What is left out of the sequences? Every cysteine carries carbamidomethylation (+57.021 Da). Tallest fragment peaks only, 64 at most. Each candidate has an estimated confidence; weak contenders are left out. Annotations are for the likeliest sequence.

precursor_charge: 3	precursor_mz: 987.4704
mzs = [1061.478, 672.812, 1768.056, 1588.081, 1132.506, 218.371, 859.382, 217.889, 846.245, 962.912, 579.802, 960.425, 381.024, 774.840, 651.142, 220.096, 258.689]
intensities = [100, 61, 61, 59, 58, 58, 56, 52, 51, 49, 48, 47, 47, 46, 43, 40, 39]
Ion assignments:
* 859.382 = y7
* 960.425 = y8 +T
* 1061.478 = y9 +T
* 1132.506 = y10 +A
Sequence: INSLQQERDTAQAELMATTGEFESYK
How sure: 60%

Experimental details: Source species: Sparus aurata. Recorded for this sample: material: skin mucus; treatment: hypoxia. Proteins were digested with trypsin. Instrument: Q Exactive.